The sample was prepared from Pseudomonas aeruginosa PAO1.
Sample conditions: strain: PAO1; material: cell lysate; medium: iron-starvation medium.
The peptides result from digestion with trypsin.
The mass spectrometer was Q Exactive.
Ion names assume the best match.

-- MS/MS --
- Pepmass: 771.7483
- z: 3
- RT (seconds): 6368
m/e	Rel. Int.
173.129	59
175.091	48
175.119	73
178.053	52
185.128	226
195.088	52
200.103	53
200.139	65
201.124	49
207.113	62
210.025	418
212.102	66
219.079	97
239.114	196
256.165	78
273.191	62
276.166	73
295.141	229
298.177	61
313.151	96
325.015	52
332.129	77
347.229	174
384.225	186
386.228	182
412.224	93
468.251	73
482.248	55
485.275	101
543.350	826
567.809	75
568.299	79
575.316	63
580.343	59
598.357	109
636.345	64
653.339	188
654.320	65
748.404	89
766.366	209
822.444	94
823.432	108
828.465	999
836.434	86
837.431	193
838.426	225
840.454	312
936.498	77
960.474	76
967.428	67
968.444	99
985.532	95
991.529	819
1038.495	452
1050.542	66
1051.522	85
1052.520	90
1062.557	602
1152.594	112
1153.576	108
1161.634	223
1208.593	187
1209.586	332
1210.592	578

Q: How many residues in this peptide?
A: Peptide length = 23 residues.

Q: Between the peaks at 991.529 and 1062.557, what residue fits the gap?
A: gap=71.028; residue=alanine (A); residue mass=71.037

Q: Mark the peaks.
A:
173.129 → internal VT-CO
185.128 → b2
200.103 → internal AQ
201.124 → internal VT
212.102 → internal NP
256.165 → b3
295.141 → internal PSQ-H2O
298.177 → internal PVT
313.151 → internal PSQ
347.229 → y3
384.225 → b4
386.228 → y7++
485.275 → b5
543.350 → y5
580.343 → b6-H2O
598.357 → b6
636.345 → y12-H2O++
822.444 → b9-H2O
823.432 → b9-NH3
828.465 → y8
840.454 → b9
991.529 → y9
1062.557 → y10
1152.594 → b12
1161.634 → y11

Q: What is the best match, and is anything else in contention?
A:
- ALAQTLAGNPSQVAYGPMPVTVK 0.99

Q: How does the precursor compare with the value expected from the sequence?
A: Against the calculated m/z of 771.7472, the error is +1.4 ppm.

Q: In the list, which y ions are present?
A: y3, y5, y7, y8, y9, y10 and y11.

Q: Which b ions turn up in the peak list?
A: b2, b3, b4, b5, b6, b9 and b12.